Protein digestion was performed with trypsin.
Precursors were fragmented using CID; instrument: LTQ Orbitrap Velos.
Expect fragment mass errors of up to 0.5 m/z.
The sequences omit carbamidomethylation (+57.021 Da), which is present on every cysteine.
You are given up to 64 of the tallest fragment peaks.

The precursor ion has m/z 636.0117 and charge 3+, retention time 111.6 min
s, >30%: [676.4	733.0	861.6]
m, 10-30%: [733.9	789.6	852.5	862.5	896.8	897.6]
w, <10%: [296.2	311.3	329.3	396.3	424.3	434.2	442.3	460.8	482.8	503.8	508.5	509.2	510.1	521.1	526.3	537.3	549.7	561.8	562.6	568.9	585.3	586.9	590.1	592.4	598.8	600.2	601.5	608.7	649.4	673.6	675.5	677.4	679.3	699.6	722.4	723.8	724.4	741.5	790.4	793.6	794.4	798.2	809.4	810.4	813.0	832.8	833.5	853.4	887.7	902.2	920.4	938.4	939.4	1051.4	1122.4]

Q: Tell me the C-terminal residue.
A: R, that is, arginine.

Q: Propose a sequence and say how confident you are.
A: LAGSLLTQALESHAEGFR(+6.02)
P(correct): 99%

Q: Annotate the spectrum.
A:
b5-H2O	424.3
b5	442.3
y9 2+	526.3
y10 2+	561.8
y5	585.3
y12 2+	676.4
y6	722.4
y13 2+	733.0
y14 2+	789.6
y7	809.4
y7 isotope	810.4
y16-H2O 2+	852.5
y16 2+	861.6
y17 2+	896.8
y8	938.4
y8 isotope	939.4
y9	1051.4
y10	1122.4

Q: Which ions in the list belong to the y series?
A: y5, y6, y7, y8, y9, y10, y12, y13, y14, y16 and y17.

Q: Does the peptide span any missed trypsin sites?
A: There are none.